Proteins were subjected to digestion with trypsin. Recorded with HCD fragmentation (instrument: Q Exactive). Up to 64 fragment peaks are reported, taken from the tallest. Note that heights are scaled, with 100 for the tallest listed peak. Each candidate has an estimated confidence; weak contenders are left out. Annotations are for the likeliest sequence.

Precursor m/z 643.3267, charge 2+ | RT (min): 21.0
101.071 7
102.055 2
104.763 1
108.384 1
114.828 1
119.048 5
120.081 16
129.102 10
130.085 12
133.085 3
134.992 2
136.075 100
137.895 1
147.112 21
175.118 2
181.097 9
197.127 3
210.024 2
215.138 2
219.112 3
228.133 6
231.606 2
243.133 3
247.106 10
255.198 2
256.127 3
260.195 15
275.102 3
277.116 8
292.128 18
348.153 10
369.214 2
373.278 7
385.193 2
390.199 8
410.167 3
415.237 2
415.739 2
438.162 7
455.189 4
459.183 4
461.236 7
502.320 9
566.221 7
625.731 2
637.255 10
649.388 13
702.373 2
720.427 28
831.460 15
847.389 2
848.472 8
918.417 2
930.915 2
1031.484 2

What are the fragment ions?
147.11 [y1 +K]; 260.20 [y2 +I]; 373.28 [y3 +I]; 502.32 [y4 +E]; 649.39 [y5 +F]; 720.43 [y6 +A]; 848.47 [y7 +Q]; 275.10 [b2 +(-17.03)-QY]; 438.16 [b3 +Y]; 566.22 [b4 +Q]; 637.26 [b5 +A]; 129.10 [y1-H2O]; 130.09 [y1-NH3]; 831.46 [y7-NH3]; 415.74 [y7-H2O²⁺]; 247.11 [a2]; 410.17 [a3]; 215.14 [int(EI-CO)]; 219.11 [int(AF)]; 243.13 [int(EI)]; 277.12 [int(FE)]; 292.13 [int(YQ)]; 348.15 [int(AFE)]; 390.20 [int(FEI)]; 455.19 [int(YYQ)]; 461.24 [int(AFEI)]; 101.07 [Imm-Q]; 102.06 [Imm-E]; 120.08 [Imm-F]; 136.08 [Imm-Y]

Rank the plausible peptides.
  (-17.03)-QYYQAFEIIK, 99%

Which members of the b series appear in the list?
b2, b3, b4 and b5.